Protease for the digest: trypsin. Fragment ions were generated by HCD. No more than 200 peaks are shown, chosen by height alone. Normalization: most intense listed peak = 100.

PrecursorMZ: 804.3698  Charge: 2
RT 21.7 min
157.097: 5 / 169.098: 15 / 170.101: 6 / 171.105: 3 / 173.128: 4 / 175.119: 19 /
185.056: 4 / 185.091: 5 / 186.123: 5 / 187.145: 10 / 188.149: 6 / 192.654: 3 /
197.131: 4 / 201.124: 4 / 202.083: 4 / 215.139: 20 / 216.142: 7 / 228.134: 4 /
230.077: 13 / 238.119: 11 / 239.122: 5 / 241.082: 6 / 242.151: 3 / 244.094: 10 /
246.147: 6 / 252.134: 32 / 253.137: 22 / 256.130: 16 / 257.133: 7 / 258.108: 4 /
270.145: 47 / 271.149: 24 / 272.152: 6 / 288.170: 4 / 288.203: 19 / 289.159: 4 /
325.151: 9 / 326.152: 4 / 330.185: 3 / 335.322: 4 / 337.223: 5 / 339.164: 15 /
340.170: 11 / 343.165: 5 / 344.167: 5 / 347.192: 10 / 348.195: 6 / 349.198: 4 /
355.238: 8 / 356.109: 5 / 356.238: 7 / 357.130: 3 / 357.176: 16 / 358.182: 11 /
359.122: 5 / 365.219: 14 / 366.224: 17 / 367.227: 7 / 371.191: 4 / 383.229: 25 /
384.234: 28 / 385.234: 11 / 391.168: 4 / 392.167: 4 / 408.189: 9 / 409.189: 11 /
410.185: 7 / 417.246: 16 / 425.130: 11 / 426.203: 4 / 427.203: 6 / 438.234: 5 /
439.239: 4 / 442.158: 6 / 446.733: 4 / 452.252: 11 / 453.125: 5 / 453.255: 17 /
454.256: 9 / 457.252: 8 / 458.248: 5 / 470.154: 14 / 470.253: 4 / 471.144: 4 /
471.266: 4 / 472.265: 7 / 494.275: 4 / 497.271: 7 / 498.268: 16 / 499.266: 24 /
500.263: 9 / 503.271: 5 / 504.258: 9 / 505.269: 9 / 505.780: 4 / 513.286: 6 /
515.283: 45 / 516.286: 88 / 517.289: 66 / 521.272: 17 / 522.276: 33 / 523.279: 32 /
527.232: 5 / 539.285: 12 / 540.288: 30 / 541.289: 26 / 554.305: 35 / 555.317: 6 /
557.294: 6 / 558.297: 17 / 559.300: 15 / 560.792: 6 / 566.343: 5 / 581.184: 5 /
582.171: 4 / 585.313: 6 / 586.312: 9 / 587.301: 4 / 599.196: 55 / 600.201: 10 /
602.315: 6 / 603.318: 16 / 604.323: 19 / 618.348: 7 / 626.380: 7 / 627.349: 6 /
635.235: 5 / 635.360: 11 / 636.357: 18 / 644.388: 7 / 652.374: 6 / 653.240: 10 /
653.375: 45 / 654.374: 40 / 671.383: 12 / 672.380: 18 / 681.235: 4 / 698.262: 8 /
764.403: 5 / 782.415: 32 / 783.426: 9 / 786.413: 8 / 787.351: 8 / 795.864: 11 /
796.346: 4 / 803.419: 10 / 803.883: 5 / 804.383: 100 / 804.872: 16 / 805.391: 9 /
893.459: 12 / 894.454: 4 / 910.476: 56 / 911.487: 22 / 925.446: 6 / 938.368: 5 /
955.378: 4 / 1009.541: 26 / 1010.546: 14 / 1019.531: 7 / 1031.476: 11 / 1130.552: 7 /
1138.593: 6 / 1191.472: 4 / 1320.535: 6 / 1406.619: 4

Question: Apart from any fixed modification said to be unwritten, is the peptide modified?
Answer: Yes. Modification(s): cyclisation to pyroglutamate on the N-terminus.

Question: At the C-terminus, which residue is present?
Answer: Arginine [R].

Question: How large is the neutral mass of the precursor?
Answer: Computed: 1606.725 Da. Method: (m/z − 1.00728) × 2.

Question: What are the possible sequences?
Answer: [Gln->pyro-Glu]-QEDNEVQEVHEIR
How sure: 0.99
Next best: none found

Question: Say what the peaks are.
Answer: {"175.119": "y1", "288.203": "y2", "417.246": "y3", "554.305": "y4", "653.375": "y5", "782.415": "y6", "910.476": "y7", "1009.541": "y8", "1138.593": "y9", "241.082": "b2", "356.109": "b3", "470.154": "b4", "599.196": "b5", "698.262": "b6", "1320.535": "b11", "635.360": "y5-H2O", "764.403": "y6-H2O", "446.733": "y7-H2O 2+", "560.792": "y9-H2O 2+", "453.125": "b4-NH3", "581.184": "b5-H2O", "582.171": "b5-NH3", "681.235": "b6-NH3", "442.158": "a4", "339.164": "int EVQ-H2O", "357.176": "int EVQ", "359.122": "int EDN", "600.201": "b5 iso1", "783.426": "y6 iso1", "911.487": "y7 iso1", "1010.546": "y8 iso1"}

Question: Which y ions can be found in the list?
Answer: y1, y2, y3, y4, y5, y6, y7, y8 and y9.